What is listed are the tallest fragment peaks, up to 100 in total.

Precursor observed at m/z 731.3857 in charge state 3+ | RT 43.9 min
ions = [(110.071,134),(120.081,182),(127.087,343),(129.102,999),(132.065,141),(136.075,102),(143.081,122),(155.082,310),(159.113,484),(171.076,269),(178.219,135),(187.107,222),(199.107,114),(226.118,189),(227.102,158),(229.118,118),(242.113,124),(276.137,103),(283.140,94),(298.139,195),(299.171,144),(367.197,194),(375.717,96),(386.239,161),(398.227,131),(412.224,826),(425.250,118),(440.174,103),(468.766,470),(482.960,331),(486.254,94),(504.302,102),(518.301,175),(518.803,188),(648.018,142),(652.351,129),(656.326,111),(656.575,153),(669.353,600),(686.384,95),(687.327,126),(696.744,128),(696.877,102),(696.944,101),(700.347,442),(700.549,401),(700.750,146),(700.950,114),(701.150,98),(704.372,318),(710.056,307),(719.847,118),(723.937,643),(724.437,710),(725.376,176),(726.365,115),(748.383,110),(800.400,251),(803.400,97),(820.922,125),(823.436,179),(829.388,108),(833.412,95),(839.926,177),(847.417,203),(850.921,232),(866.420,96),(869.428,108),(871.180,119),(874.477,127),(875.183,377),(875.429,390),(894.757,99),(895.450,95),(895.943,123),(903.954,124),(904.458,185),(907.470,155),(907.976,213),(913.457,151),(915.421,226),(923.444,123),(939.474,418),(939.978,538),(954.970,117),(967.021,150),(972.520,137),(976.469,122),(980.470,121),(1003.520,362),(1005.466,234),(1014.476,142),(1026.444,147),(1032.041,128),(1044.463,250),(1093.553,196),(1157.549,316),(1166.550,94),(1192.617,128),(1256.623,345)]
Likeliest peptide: SVKAQTAHIVLEDGTKM[Oxidation]KGY
P(correct): 0.99
Formula: C95H158N26O31S
Precursor mass error: +2.1 ppm
Share of listed intensity explained: 38%
Cleavages seen: 12 of 19
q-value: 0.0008
From protein: Carbamoyl-phosphate synthase [ammonia], mitochondrial (CPS1, P31327)
Residues: 40-59
Taxon: Homo sapiens
Measured neutral mass: 2191.135 Da
Residues whose order the peaks leave open: S1-V2, T6-A7, G14-M17, K18-Y20
Assigned peaks: y3 +KGY at 367.197; y7 at 800.400; y8 +D at 915.421; y9 +E at 1044.463; y10 +L at 1157.549; y11 +V at 1256.623; y15++ at 839.926; y16++ +Q at 903.954; y17++ +A at 939.474; y18++ +K at 1003.520; b2 +SV at 187.107; b4 +KA at 386.239; b7 +QTA at 686.384; b8 +H at 823.436; b8++ at 412.224; b9++ +I at 468.766; b10++ +V at 518.301; b13++ +LED at 696.877; y9-CH4SO at 980.470; y10-CH4SO at 1093.553; y11-CH4SO at 1192.617; y17-CH4SO++ at 907.470; b6-H2O++ at 299.171; b7-NH3 at 669.353; a2 at 159.113; Imm-H at 110.071; Imm-Y at 136.075; b10++ 13C at 518.803; y16++ 13C at 904.458; y17-CH4SO++ 13C at 907.976; y17++ 13C at 939.978

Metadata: The sample is from Homo sapiens. HLA-I immunoprecipitation from isolated hepatocytes; peptides eluted with 0.15% TFA, 10 kDa filtered, C18/HLB desalted; nanoLC (50 cm C18, 2 h gradient) on Orbitrap Fusion Lumos, positive mode, DDA with HCD fragmentation. The peptides were not produced by a protease digestion step. Peptides were fragmented with HCD and the spectra were recorded on Orbitrap Fusion Lumos.